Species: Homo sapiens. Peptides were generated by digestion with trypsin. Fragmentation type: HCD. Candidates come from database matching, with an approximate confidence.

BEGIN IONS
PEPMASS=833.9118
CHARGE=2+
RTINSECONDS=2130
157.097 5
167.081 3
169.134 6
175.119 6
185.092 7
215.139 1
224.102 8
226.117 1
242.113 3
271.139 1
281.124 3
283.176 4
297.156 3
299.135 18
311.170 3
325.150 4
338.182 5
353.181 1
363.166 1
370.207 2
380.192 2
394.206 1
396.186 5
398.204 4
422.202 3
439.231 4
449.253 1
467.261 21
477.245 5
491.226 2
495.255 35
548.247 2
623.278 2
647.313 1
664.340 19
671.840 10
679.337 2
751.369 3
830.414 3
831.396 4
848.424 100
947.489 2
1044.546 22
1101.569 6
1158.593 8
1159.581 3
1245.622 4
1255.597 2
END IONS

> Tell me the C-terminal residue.
R, arginine.

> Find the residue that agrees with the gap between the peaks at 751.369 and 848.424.
Between the peaks lies a gap of 97.055, matching proline (P), for which the residue mass is 97.053.

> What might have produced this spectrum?
(-17.03)-QNVPSGGPVPSPQTYR, 0.99

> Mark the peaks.
y1 at 175.119, y2 at 338.182, y3 at 439.231, y5 at 664.340, y6 at 751.369, y7 at 848.424, y8 at 947.489, y9 at 1044.546, y10 at 1101.569, y11 at 1158.593, y12 at 1245.622, y13++ at 671.840, b3 at 325.150, b4 at 422.202, b7 at 623.278, y5-NH3 at 647.313, y7-H2O at 830.414, y7-NH3 at 831.396, b5-H2O at 491.226, b6-H2O at 548.247, a3 at 297.156, a4 at 394.206, int PS-CO at 157.097, int PS-H2O at 167.081, int PS at 185.092, int PSG-H2O at 224.102, int PQ at 226.117, int PSG at 242.113, int PSGG at 299.135, int NVP at 311.170, int PSGGP at 396.186, int NVPS at 398.204, int PSGGPV at 495.255

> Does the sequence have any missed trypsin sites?
Missed sites: 0.